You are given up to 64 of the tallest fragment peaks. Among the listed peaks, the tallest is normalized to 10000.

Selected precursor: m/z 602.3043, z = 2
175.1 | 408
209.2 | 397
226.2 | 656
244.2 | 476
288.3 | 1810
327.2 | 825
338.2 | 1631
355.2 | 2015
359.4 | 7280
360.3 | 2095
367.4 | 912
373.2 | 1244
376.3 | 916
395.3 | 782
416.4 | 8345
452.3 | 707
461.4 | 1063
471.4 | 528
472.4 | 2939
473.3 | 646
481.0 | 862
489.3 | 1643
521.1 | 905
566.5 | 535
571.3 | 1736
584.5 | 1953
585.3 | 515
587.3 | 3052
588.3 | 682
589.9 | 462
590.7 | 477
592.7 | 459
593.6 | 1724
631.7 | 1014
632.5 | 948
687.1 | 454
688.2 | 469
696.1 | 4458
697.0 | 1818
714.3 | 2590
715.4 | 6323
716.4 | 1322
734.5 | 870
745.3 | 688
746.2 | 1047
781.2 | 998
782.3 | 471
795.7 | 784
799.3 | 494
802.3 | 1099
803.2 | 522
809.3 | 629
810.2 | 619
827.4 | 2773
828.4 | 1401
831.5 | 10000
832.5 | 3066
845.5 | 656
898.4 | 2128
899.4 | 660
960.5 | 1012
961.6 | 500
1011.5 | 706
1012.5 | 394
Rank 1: ENEPFDIALR (almost certain, 99%)
Modified residues: none | Elemental formula: C53H82N14O18 | Error: +0.7 ppm | Bond coverage: 8 of 9 | Measured neutral mass: 1202.594 Da | Residues the ladder does not order: E1-N2
Identified fragments:
y1 175.1
y2 288.3
y3 359.4
y4 472.4
y5 587.3
y6 734.5
y7 831.5
y7(2+) 416.4
y8 960.5
y8(2+) 481.0
b2 244.2
b3 373.2
b7 845.5
b2-18 226.2
b3-18 355.2
b4-18 452.3
b6-18 714.3
b7-18 827.4
b8-18 898.4
b9-18 1011.5
parent-18(2+) 593.6
y3 isotope 360.3
y4 isotope 473.3
y5 isotope 588.3
y7 isotope 832.5
y8 isotope 961.6

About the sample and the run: The digest was prepared with trypsin. Expect fragment mass errors of up to 0.5 m/z.